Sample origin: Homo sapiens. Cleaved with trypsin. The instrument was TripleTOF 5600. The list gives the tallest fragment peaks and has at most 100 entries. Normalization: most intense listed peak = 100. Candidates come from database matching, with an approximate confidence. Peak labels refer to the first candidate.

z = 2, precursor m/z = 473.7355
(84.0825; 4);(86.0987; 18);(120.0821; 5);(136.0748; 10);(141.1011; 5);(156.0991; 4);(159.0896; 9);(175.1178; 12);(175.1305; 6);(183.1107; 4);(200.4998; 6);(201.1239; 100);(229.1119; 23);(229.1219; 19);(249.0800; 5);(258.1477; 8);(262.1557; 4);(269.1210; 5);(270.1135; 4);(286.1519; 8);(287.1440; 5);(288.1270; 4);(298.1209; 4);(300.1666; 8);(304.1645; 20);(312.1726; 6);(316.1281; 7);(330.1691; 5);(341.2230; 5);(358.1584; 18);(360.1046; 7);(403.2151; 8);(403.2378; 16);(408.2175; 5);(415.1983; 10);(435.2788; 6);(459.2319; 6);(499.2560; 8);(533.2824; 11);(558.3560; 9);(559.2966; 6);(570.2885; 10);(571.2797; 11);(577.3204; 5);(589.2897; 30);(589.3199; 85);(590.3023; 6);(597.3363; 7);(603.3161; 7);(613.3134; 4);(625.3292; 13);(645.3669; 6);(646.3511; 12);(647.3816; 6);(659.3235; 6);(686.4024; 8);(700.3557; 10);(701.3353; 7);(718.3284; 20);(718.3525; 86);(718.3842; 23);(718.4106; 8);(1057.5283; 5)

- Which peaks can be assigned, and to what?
  175.1178 -> y(1) +R, 304.1645 -> y(2) +E, 403.2378 -> y(3) +V, 589.3199 -> y(4) +W, 718.3525 -> y(5) +E, 229.1219 -> b(2) +DL, 358.1584 -> b(3) +E, 286.1519 -> y(2)-H2O, 700.3557 -> y(5)-H2O, 701.3353 -> y(5)-NH3, 201.1239 -> a(2), 330.1691 -> a(3), 415.1983 -> internal EWV, 86.0987 -> imm L/I, 159.0896 -> imm W

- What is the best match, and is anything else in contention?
  1. DLEWVER	very high

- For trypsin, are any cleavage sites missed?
  No site was missed.